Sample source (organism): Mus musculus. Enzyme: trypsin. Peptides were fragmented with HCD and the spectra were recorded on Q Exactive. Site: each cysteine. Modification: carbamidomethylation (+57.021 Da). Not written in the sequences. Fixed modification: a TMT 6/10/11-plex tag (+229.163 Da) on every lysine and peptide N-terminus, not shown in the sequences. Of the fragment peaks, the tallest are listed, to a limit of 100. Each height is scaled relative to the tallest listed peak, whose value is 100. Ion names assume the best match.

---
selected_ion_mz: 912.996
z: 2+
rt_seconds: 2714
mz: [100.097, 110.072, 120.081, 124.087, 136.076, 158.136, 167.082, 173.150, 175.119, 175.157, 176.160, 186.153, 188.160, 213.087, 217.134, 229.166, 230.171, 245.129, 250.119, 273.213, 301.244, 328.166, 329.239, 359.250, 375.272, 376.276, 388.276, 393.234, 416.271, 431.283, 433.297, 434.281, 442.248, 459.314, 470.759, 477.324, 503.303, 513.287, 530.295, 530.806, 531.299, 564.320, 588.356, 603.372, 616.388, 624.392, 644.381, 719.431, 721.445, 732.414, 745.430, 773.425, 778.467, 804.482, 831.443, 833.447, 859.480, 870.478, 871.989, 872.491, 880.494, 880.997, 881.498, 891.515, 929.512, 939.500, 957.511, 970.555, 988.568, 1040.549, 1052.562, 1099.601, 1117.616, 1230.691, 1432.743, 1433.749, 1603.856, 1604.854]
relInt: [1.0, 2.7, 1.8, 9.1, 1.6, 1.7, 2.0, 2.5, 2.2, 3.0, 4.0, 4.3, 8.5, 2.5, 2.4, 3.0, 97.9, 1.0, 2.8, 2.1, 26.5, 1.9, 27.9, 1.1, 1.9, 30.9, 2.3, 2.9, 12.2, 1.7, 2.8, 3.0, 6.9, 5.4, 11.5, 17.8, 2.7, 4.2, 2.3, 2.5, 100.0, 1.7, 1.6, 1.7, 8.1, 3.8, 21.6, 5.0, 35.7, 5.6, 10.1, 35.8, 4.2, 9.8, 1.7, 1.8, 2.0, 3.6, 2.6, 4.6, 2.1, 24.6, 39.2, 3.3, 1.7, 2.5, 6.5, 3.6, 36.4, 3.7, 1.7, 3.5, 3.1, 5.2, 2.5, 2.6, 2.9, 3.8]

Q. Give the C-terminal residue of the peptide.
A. K (lysine).

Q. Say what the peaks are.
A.
120.081  immonium F
217.134  int PF-CO
230.171  whole tag
245.129  int PF
301.244  a1
329.239  b1
359.250  y1-NH3
376.276  y1
388.276  a2
416.271  b2
459.314  y2-H2O
477.324  y2
503.303  a3
513.287  b3-H2O
531.299  b3
616.388  a4
624.392  y3
644.381  b4
721.445  y4
745.430  a5
773.425  b5
804.482  y5-CH4SO
870.478  b6
880.997  parent-CH4SO(2+)
881.498  parent-CH4SO(2+) 13C
891.515  y6-CH4SO
929.512  a7
939.500  b7-H2O
957.511  b7
988.568  y7-CH4SO
1040.549  b8-CH4SO
1052.562  y7
1117.616  y8-CH4SO
1230.691  y9-CH4SO

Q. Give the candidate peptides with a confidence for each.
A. VSDIEPSM(+15.99)PFTK (confidence 99%)